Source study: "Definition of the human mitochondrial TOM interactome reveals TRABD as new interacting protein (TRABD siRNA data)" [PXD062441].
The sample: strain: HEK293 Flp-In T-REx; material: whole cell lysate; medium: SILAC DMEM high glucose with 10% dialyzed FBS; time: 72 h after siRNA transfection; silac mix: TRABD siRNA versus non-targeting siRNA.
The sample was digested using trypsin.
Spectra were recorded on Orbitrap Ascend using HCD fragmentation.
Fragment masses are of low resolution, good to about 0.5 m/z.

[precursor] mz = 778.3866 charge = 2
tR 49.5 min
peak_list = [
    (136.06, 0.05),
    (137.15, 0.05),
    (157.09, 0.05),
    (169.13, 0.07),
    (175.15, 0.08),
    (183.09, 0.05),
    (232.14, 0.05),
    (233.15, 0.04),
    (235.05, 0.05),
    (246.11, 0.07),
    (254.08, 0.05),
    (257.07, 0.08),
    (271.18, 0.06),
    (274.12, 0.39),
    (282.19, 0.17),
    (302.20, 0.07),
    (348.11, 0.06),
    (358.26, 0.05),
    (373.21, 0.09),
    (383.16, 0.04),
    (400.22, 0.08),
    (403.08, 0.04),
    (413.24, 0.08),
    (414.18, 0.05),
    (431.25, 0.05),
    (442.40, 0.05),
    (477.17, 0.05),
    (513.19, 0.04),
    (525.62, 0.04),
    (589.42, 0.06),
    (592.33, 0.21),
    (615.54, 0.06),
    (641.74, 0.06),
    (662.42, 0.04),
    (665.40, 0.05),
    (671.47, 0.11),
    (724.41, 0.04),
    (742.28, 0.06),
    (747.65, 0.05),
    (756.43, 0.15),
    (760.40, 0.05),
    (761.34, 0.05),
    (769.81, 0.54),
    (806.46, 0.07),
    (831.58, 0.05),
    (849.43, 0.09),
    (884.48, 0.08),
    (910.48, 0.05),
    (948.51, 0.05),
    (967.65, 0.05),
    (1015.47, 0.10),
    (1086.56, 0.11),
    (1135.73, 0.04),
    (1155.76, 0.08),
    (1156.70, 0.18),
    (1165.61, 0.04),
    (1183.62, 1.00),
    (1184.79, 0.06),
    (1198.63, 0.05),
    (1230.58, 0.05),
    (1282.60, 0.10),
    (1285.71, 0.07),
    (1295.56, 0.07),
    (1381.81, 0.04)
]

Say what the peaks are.
- y1-H2O, 137.15
- a2, 246.11
- b2-NH3, 257.07
- b2, 274.12
- b3, 373.21
- y11^2, 592.33
- y6, 671.47
- precursor-H2O^2, 769.81
- y8, 884.48
- y9, 1015.47
- y10, 1086.56
- y11-H2O, 1165.61
- y11, 1183.62
- y11 M+1, 1184.79
- y12 or b12-H2O, 1282.60

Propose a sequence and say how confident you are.
LC(cam)VPAMNVNDSVTK(+8)
Estimated probability: 0.99
Other possibilities: -